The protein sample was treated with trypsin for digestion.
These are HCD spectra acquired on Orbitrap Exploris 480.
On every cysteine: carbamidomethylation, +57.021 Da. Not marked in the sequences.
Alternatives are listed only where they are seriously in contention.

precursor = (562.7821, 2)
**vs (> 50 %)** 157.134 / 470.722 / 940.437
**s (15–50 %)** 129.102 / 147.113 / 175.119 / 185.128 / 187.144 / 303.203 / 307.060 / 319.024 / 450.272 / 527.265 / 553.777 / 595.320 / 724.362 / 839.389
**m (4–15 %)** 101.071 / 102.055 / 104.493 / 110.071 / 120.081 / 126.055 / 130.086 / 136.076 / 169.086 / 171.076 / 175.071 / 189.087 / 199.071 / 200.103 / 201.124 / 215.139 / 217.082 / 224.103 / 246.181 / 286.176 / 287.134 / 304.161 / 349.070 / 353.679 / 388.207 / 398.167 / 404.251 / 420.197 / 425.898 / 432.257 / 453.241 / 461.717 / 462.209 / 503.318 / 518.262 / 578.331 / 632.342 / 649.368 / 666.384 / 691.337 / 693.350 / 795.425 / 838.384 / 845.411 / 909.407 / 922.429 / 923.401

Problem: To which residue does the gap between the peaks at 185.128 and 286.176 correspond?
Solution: A gap of 101.048 fits threonine (T), residue mass 101.048.

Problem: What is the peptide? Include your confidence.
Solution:
1. ALTDEYKER | confident

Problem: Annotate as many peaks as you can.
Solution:
940.437  y7
157.134  a2
470.722  y7^2
839.389  y6
185.128  b2
724.362  y5
595.320  y4
175.119  y1
187.144  int LT-CO
553.777  parent-H2O^2
527.265  y8^2
136.076  Y immonium
420.197  y6^2
217.082  int TD
215.139  int LT
461.717  y7-H2O^2
432.257  y3
287.134  y2-NH3
102.055  E immonium
304.161  y2
286.176  b3
189.087  int TD-CO
199.071  int TD-H2O
462.209  y7-NH3^2
922.429  y7-H2O
353.679  y5-H2O^2
518.262  y8-H2O^2

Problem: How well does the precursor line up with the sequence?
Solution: The calculated m/z is 562.7828, so the error is -1.2 ppm.

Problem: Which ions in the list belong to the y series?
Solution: y1, y2, y3, y4, y5, y6, y7 and y8.